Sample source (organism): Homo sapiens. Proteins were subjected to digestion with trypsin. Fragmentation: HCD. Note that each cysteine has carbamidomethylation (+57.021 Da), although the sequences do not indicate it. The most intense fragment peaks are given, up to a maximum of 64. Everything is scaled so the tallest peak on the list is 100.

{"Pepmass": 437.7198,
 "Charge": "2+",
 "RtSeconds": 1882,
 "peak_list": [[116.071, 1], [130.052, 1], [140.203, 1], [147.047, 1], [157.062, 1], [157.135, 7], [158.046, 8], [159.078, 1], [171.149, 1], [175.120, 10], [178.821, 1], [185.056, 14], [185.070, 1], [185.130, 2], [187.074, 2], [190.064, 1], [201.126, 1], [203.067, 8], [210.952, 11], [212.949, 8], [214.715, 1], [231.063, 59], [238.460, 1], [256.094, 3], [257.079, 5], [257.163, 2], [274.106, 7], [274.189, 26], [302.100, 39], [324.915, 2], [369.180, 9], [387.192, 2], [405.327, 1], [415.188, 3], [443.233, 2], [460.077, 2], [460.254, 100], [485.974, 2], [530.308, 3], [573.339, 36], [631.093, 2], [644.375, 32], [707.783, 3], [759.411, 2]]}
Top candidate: N(+0.98)DAIGEVR
P(correct): 99%
PTMs: deamidation on N1
Calculated monoisotopic mass: 873.4192 Da
Bond coverage: 6 of 7
Protein match: Synaptotagmin-5 (SYT5, O00445)
Residues: 204-211
Neutral mass: 873.425 Da
Order not fixed by the main ion series: G5-E6
Interpreted peaks: int(AI-CO) (157.135); int(DA-CO) (159.078); y1 (175.120); int(AI) (185.130); int(DA) (187.074); a2 (203.067); b2 (231.063); y2-NH3 (257.163); a3 (274.106); y2 (274.189); b3 (302.100); a4 (387.192); b4 (415.188); y4-NH3 (443.233); y4 (460.254); y5 (573.339); y6 (644.375); y7 (759.411)